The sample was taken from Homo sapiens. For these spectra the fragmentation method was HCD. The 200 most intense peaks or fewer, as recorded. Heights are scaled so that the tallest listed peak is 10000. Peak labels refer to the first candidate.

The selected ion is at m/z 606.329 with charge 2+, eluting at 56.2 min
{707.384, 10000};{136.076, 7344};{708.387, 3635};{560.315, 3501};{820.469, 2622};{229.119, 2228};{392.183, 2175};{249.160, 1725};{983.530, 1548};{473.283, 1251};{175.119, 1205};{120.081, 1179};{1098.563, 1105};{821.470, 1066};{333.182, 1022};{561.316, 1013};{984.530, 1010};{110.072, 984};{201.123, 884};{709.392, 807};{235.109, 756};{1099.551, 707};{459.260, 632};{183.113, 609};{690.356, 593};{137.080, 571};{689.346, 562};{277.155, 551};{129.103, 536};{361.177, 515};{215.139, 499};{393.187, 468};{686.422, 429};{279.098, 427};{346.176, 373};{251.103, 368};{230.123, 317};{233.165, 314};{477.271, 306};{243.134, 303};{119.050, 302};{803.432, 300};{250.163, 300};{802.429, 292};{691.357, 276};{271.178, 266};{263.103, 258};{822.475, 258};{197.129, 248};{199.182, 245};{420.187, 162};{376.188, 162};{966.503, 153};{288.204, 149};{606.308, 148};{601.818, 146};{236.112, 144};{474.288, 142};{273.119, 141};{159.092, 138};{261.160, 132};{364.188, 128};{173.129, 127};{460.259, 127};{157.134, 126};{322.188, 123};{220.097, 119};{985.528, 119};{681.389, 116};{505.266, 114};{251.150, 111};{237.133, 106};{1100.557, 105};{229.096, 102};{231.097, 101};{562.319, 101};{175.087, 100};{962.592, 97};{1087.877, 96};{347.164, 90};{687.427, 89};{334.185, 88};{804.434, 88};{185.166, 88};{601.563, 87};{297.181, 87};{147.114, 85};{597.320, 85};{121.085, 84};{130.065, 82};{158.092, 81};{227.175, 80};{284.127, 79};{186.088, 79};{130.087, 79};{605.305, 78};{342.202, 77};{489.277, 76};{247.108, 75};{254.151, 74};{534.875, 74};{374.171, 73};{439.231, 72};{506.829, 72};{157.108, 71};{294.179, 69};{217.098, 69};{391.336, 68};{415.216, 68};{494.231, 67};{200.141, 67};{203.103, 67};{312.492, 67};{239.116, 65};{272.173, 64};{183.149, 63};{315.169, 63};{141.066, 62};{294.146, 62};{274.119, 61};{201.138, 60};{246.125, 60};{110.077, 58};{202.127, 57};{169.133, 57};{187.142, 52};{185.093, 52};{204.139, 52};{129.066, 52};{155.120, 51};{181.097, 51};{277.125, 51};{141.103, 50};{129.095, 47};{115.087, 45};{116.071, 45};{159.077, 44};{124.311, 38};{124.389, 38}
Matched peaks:
y1 +R 175.119
y2 +I 288.204
y4 +GQ 473.283
y5 +S 560.315
y6 +F 707.384
y7 +I 820.469
y8 +Y 983.530
y9 +D 1098.563
b2 +LD 229.119
b3 +Y 392.183
b4 +I 505.266
y1-H2O 157.108
y1-NH3 158.092
y2-NH3 271.178
y6-NH3 690.356
y8-NH3 966.503
b3-H2O 374.171
a2 201.123
a3 364.188
a4 477.271
precursor-H2O++ 597.320
internal GQ 186.088
internal FS-H2O 217.098
internal IF-CO 233.165
internal FS 235.109
internal YI-CO 249.160
internal DY-CO 251.103
internal IF 261.160
internal SGQ 273.119
internal YI 277.155
internal DY 279.098
internal FSGQ 420.187
F immonium 120.081
Y immonium 136.076
F immonium iso1 121.085
Y immonium iso1 137.080
a2 iso1 202.127
b2 iso1 230.123
internal FS iso1 236.112
internal YI-CO iso1 250.163
b3 iso1 393.187
y4 iso1 474.288
y5 iso1 561.316
y5 iso2 562.319
y6-NH3 iso1 691.357
y6 iso1 708.387
y6 iso2 709.392
y7 iso1 821.470
y7 iso2 822.475
y8 iso1 984.530
y8 iso2 985.528
Proposed sequence: LDYIFSGQIR 90%
Mods: none
Formula: C56H86N14O16
Matched intensity: 78%
Protein match: Gigaxonin (GAN, Q9H2C0)
Protein's organism: Homo sapiens
Measured neutral mass: 1210.643 Da
Stretches of unproven order: G7-Q8